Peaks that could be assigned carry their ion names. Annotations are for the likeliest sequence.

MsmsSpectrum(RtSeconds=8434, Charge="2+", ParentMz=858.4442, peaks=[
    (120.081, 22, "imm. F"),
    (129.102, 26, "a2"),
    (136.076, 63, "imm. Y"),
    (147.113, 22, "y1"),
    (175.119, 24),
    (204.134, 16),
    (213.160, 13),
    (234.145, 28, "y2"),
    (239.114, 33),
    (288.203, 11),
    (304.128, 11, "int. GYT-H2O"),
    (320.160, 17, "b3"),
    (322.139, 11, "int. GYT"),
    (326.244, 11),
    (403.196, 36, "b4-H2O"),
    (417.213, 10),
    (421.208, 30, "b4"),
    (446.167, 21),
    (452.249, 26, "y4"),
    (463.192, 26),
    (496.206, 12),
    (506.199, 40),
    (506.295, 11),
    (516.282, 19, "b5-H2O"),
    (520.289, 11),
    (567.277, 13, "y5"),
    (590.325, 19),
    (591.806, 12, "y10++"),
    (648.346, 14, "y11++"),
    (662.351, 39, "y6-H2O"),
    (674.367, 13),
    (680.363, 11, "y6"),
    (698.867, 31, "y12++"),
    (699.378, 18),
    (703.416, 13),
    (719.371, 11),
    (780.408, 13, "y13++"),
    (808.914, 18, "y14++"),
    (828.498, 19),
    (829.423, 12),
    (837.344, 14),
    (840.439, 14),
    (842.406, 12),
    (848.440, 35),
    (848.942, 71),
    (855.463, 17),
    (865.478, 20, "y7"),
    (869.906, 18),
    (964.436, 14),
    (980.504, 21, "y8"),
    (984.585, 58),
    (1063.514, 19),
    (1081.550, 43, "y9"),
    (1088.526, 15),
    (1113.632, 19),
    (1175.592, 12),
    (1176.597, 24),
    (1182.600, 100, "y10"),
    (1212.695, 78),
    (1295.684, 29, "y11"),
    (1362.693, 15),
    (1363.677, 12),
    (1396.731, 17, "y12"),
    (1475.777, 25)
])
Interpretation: VGYTITTDK[Carbamidomethyl]LDAFSK
ID confidence: fairly high, 90%
PTMs: carbamidomethylation on K9
Chemical formula: C77H122N18O26
Calculated mass: 1714.8778 Da
Cleavages seen: 13 of 14
Neutral mass: 1714.874 Da
Order not fixed by the main ion series: A12-F13

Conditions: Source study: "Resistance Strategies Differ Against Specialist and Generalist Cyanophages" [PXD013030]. The sample: organism: Synechococcus; treatment: uninfected. Protease: trypsin. Fragmentation was carried out by HCD, with Q Exactive as the instrument.